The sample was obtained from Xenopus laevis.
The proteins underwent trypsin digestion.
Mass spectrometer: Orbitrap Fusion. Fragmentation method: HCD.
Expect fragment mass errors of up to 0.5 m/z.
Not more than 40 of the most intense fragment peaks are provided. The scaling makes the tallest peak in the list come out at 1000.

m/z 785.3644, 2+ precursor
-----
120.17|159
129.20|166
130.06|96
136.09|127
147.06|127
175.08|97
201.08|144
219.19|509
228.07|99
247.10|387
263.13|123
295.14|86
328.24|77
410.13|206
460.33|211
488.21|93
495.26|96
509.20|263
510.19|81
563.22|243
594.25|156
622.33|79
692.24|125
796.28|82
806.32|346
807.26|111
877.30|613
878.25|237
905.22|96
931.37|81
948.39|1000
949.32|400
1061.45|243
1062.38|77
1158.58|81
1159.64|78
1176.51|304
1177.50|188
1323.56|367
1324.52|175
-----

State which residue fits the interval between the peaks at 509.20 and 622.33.
That is a gap of 113.13, so it matches leucine or isoleucine (L/I) (residue mass 113.08).

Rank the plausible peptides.
VFFDIAANECPMGR [high]

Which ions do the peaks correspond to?
y1 175.08 | y4 460.33 | y5 563.22 | y6 692.24 | y7 806.32 | y8 877.30 | y9 948.39 | y10 1061.45 | y11 1176.51 | y12 1323.56 | b2 247.10 | b4 509.20 | b5 622.33 | y9-NH3 931.37 | a2 219.19 | a5 594.25 | imm. F 120.17 | b4 isotope 510.19 | y7 isotope 807.26 | y8 isotope 878.25 | y9 isotope 949.32 | y10 isotope 1062.38 | y11 isotope 1177.50 | y12 isotope 1324.52

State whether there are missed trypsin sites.
Count: 0.

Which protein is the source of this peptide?
Peptidyl-prolyl cis-trans isomerase (ppia.S, Q8AVP8), residues 6 to 19.

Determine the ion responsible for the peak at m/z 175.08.
The ion at m/z 175.08 is y1, corresponding to the last residue (R), charge 1+.